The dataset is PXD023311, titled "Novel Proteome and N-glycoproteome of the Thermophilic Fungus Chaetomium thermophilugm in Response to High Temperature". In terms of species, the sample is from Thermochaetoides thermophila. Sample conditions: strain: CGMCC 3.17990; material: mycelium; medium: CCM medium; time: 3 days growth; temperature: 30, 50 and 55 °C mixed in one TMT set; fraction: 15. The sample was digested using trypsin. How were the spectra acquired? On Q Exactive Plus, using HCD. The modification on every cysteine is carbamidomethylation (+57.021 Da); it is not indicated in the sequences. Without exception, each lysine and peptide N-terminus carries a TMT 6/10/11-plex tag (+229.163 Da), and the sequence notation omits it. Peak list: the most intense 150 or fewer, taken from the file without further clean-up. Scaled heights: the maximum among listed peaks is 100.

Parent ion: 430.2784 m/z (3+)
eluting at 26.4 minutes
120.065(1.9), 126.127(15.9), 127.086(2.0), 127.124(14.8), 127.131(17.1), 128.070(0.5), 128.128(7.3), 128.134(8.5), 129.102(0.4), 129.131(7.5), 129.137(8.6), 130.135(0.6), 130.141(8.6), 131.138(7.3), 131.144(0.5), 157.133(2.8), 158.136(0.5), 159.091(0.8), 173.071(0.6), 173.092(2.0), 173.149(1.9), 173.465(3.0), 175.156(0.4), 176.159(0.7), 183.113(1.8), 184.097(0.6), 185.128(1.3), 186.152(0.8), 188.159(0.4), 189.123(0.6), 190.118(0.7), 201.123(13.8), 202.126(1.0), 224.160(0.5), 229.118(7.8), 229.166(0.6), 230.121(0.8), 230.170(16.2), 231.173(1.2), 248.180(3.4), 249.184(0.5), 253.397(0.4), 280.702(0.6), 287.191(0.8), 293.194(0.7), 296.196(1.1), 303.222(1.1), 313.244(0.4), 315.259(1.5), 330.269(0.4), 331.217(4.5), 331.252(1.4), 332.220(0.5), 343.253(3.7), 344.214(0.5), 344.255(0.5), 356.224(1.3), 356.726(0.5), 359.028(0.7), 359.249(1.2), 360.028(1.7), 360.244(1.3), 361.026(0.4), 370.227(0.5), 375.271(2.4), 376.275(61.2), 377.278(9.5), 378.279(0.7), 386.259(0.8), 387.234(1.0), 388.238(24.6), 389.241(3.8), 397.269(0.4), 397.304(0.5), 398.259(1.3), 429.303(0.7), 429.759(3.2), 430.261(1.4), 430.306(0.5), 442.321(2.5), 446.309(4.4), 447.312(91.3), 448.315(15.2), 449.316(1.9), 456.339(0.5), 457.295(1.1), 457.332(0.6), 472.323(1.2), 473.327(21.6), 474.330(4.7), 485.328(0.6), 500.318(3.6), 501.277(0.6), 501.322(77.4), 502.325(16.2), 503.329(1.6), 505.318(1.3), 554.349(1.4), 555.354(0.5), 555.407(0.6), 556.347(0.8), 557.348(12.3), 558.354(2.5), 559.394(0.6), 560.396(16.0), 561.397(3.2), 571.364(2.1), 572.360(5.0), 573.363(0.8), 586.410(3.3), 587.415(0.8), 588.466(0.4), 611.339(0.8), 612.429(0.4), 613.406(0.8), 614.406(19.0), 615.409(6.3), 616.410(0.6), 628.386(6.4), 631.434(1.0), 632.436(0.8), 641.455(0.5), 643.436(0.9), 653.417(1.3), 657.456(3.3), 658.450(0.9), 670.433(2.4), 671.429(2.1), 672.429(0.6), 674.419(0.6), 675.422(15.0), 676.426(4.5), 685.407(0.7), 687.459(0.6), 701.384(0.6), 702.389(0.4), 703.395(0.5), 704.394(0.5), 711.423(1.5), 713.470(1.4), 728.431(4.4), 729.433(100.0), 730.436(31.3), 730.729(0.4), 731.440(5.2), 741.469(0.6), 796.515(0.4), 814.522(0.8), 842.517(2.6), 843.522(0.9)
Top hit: TGLLDLAK 99%
Chemical formula: C53[13C]8H107N11[15N]2O16
Calculated monoisotopic mass: 1287.8168 Da
Mass error: -2.6 ppm
Matched intensity: 84%
Bonds covered: 7 of 7
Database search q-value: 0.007
Source protein: Putative bifunctional purine biosynthesis protein (CTHT_0057880, G0SCN7)
Location: 15-22
Residues whose order the peaks leave open: none
What each peak is:
126.127,reporter ion
127.124,reporter ion
127.131,reporter ion
128.128,reporter ion
128.134,reporter ion
129.131,reporter ion
129.137,reporter ion
130.135,reporter ion
130.141,reporter ion
131.138,reporter ion
131.144,reporter ion
157.133,int(LA-CO)
158.136,int(LA-CO) M+1
185.128,int(LA)
201.123,int(LD-CO)
202.126,int(LD-CO) M+1
224.160,y2(2+)
229.118,int(LD)
230.121,int(LD) M+1
230.170,whole tag
231.173,whole tag M+1
280.702,y3(2+)
303.222,a1
331.217,b1
332.220,b1 M+1
359.249,y1-NH3
360.244,a2
370.227,b2-H2O
376.275,y1
377.278,y1 M+1
378.279,y1 M+2
388.238,b2
389.241,b2 M+1
429.303,y2-H2O
447.312,y2
448.315,y2 M+1
449.316,y2 M+2
473.327,a3
474.330,a3 M+1
501.322,b3
502.325,b3 M+1
503.329,b3 M+2
560.396,y3
561.397,y3 M+1
586.410,a4
587.415,a4 M+1
614.406,b4
615.409,b4 M+1
616.410,b4 M+2
675.422,y4
676.426,y4 M+1
711.423,b5-H2O
729.433,b5
730.436,b5 M+1
731.440,b5 M+2
814.522,a6
842.517,b6
843.522,b6 M+1